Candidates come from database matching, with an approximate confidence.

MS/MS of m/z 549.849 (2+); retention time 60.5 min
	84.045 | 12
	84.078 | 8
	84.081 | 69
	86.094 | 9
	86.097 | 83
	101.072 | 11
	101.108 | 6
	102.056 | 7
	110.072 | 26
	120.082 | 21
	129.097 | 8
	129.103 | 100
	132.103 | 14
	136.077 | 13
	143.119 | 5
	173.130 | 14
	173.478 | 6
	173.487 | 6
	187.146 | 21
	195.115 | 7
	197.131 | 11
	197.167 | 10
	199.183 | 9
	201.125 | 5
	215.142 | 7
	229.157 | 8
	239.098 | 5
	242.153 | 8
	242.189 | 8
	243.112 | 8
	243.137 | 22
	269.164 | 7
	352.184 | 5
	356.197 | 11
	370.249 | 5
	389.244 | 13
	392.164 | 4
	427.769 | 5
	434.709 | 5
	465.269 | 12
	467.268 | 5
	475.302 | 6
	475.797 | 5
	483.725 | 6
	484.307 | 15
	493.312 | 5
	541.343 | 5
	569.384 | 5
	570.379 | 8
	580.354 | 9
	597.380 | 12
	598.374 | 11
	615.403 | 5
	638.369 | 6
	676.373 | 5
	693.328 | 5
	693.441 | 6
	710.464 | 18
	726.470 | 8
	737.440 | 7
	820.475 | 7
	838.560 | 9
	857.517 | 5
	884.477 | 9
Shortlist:
1. KLQNIIKEL | almost certain
Modified residues: none
Formula: C50H91N13O14
Explained intensity: 45%
Bonds covered: 6 of 8
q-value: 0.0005
Organism: Homo sapiens
Order taken from the database: K1-L2, N4-I5
Identified fragments:
mz,ion
84.05,immonium E-18
84.08,immonium K-17
86.10,immonium L/I
101.07,immonium Q
101.11,a1
102.06,immonium E
132.10,y1
242.19,b2
243.14,y2-18
356.20,LQN internal
370.25,b3
389.24,y3
467.27,b4-17
475.30,b8-18^2+
475.80,b8-17^2+
484.31,b8^2+
541.34,prec-17^2+
569.38,a5
580.35,b5-17
597.38,b5
693.44,b6-17
710.46,b6
838.56,b7
857.52,y7

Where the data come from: Sample source (organism): Homo sapiens. Sample conditions: run type: fraction series; strain: SK-N-MC expressing HLA-A*02:01; material: cells; health: Ewing sarcoma; treatment: interferon gamma; dose: 100 IU/mL; time: 24 h; extract: HLA class I peptides (bb7.2 immunoprecipitation); fraction: 4. These are peptides measured without any protease digest. Instrument = Orbitrap Fusion; fragmentation = HCD.